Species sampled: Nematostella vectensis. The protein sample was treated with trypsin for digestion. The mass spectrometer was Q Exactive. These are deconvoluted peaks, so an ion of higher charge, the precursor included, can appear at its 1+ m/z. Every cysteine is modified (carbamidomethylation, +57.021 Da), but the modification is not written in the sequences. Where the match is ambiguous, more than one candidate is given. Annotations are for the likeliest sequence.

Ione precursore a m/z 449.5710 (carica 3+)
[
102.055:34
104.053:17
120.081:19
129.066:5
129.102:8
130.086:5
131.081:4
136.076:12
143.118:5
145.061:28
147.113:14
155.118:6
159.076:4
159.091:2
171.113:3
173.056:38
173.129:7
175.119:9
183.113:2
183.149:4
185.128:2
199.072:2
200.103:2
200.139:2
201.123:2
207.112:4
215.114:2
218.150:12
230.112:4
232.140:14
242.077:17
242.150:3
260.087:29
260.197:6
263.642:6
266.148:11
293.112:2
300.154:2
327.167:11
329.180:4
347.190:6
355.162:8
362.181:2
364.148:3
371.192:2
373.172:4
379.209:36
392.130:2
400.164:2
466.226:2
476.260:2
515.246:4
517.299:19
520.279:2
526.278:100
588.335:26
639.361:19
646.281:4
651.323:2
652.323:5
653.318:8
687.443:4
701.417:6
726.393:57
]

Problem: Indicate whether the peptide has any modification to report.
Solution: No, there is none to report.

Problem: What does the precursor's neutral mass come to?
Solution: The value is 1345.691 Da, the product of (m/z − 1.00728) and 3.

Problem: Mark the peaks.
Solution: 147.113 y1, 218.150 y2, 347.190 y3, 517.299 y5, 588.335 y6, 701.417 y7, 129.066 b2, 200.103 b3, 515.246 b6, 646.281 b7, 129.102 y1-H2O, 130.086 y1-NH3, 200.139 y2-H2O, 201.123 y2-NH3, 329.180 y3-H2O, 102.055 immonium E, 104.053 immonium M

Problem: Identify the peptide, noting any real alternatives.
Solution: AGALDSMIAGLEAK, almost certain

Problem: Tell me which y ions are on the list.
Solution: y1, y2, y3, y5, y6 and y7.

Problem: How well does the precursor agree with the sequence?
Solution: Using the theoretical m/z of 449.5710, one obtains an error of 0.0 ppm.